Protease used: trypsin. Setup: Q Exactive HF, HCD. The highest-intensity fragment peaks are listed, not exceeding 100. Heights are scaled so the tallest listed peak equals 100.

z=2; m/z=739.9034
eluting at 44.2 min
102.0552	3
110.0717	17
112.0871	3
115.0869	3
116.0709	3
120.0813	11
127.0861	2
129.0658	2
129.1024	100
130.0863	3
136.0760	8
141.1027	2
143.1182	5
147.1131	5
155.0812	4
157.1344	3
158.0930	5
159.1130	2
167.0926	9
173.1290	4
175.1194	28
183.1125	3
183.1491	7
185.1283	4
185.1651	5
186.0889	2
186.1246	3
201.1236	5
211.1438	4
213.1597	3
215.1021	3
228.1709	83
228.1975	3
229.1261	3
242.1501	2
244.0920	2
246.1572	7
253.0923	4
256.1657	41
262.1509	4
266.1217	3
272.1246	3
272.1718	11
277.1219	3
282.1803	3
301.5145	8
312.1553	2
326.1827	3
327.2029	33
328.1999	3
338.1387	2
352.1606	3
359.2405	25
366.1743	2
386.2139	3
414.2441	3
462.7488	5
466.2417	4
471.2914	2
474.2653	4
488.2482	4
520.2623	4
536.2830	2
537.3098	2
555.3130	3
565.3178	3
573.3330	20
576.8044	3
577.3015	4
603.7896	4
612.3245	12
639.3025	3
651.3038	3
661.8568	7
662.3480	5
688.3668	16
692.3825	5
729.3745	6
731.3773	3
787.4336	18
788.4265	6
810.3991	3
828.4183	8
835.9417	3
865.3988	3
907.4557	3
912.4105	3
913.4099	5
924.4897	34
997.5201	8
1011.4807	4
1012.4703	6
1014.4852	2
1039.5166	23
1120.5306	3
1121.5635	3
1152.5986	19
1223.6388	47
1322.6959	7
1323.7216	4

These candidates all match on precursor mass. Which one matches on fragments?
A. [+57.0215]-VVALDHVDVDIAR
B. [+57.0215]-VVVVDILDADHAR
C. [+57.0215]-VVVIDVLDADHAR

Candidate A.

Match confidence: probable, 85%
Ions assigned: 129.1024 [a1], 228.1709 [a2], 1223.6388 [y11], 256.1657 [b2], 924.4897 [y8], 327.2029 [b3], 175.1194 [y1], 359.2405 [y3], 1039.5166 [y9], 573.3330 [y5], 1152.5986 [y10], 787.4336 [y7], 110.0717 [H immonium], 688.3668 [y6], 612.3245 [y11++], 246.1572 [y2], 1322.6959 [y12], 661.8568 [y12++], 462.7488 [y8++], 158.0930 [y1-NH3], 474.2653 [y4], 253.0923 [DH internal], 520.2623 [y9++], 185.1283 [AL internal], 157.1344 [AL-CO internal], 112.0871 [R-NH3 immonium], 352.1606 [DHV internal], 215.1021 [VD internal], 576.8044 [y10++], 907.4557 [y8-NH3], 555.3130 [b5], 229.1261 [y2-NH3], 537.3098 [b5-H2O], 366.1743 [LDH internal]